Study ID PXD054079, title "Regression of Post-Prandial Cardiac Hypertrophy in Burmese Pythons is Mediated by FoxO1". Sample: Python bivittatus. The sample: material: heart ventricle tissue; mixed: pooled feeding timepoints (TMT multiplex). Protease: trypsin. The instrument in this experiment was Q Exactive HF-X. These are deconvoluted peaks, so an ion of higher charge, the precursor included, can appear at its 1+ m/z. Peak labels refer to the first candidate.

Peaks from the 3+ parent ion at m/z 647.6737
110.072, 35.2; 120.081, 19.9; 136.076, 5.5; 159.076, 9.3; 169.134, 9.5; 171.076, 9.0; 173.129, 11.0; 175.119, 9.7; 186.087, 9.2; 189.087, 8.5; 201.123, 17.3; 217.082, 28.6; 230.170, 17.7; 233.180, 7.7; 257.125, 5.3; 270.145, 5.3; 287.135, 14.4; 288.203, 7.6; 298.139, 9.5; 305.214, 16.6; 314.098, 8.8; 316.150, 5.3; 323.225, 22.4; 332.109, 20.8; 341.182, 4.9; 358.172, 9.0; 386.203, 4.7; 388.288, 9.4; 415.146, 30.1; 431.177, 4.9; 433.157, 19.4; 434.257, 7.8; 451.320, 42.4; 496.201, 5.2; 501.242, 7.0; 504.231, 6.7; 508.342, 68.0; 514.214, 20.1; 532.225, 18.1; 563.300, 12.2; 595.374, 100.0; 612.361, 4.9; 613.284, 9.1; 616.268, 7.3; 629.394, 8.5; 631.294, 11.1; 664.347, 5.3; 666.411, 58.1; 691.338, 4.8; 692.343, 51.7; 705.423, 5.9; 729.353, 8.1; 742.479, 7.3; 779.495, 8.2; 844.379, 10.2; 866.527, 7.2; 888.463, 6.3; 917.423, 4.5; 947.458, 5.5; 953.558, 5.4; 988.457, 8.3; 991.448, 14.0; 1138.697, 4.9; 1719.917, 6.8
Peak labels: 451.320 is y1; 508.342 is y2; 595.374 is y3; 666.411 is y4; 779.495 is y5; 866.527 is y6; 953.558 is y7; 217.082 is b2; 332.109 is b3; 433.157 is b4; 532.225 is b5; 631.294 is b6; 917.423 is b9; 988.457 is b10; 314.098 is b3-H2O; 415.146 is b4-H2O; 514.214 is b5-H2O; 613.284 is b6-H2O; 189.087 is a2; 504.231 is a5; 159.076 is int(TG); 173.129 is int(TV-CO); 186.087 is int(GQ); 201.123 is int(TV); 257.125 is int(GQA); 287.135 is int(TGQ); 298.139 is int(DTV-H2O); 316.150 is int(DTV); 358.172 is int(TGQA); 386.203 is int(VTGQ); 431.177 is int(DDTV); 305.214 is cleaved tag
Assignment: TDDTVVTGQASSLASGK(tmtpro)
Estimated confidence: 99%
Next best: nothing close
Modified residues: a TMTpro tag on K17
Error: -1.6 ppm
Intensity explained: 63%
Bonds covered: 13 of 16
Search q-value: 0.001
Source protein: Collagen alpha-1(XVIII) chain (COL18A1, A0A9F2WEF8)
Position in protein: 1166-1182
Protein's organism: Python bivittatus
Stretches of unproven order: T1-D2, T7-Q9